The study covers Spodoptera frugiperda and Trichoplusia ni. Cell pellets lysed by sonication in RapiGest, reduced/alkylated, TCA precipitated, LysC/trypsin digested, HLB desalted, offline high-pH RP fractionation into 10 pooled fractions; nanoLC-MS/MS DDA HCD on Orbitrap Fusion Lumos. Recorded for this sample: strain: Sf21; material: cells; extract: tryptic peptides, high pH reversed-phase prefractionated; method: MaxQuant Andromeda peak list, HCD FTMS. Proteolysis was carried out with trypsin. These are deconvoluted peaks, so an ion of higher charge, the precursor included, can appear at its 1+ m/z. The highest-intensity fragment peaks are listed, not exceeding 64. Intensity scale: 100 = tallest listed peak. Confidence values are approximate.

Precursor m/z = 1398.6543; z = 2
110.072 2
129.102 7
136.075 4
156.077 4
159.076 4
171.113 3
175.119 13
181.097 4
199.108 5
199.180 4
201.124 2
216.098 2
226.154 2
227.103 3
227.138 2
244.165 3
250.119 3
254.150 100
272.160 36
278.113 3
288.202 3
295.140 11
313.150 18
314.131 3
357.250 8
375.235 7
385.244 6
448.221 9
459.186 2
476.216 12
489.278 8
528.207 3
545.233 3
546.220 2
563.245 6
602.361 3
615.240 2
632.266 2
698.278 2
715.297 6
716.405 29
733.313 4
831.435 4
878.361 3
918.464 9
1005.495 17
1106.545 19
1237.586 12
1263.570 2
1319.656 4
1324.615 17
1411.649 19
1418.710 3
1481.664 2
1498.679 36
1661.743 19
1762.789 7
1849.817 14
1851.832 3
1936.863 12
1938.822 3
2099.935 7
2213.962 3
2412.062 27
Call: ASIIPTNYSSTYSSSMTSSDNLNSIR
Confidence: confident, 99%
Modifications: none | Elemental formula: C116H186N32O46S | Precursor mass error: +0.7 ppm | Explained intensity: 86% | Cleavages seen: 23 of 25 | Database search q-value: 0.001 | Order not shown by the fragments: A1-S2, P5-T6
What each peak is:
136.08,Y immonium
159.08,b2
171.11,int. PT-CO
175.12,y1
181.10,int. PT-H2O
199.11,int. PT
201.12,int. SI
216.10,int. TN
244.17,a3
250.12,int. NY-CO
254.15,b3-H2O
272.16,b3
278.11,int. NY
288.20,y2
295.14,int. PTN-H2O
313.15,int. PTN
357.25,a4
375.24,y3
385.24,b4
476.22,int. PTNY
489.28,y4
563.25,int. PTNYS
602.36,y5
716.41,y6
831.44,y7
918.46,y8
1005.50,y9
1106.55,y10
1237.59,y11
1324.62,y12
1411.65,y13
1481.66,y14-NH3
1498.68,y14
1661.74,y15
1762.79,y16
1849.82,y17
1936.86,y18
2099.94,y19
2213.96,y20
2412.06,y22